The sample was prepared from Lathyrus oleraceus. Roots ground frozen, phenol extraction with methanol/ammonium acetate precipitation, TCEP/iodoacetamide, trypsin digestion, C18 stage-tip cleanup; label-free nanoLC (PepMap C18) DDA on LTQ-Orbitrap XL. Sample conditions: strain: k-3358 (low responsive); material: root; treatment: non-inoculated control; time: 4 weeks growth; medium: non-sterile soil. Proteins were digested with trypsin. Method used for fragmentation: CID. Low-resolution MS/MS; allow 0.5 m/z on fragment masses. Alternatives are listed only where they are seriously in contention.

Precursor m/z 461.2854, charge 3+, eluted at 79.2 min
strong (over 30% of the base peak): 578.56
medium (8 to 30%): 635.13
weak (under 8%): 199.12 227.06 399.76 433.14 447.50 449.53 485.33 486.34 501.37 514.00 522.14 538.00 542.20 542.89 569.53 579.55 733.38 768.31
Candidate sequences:
1. ILEEVALIPTKR (very high)
Modified residues: none; Molecular formula: C63H112N16O18; Calculated monoisotopic mass: 1380.8341 Da; Precursor mass error: +0.2 ppm; Matched intensity: 88%; Bonds covered: 5 of 11; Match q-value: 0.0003; Observed mass: 1380.834 Da
Annotated peaks: y4 at 501.37, y8²⁺ at 449.53, y9²⁺ at 514.00, y10²⁺ at 578.56, y11²⁺ at 635.13, b2 at 227.06, y10-H2O²⁺ at 569.53, a2 at 199.12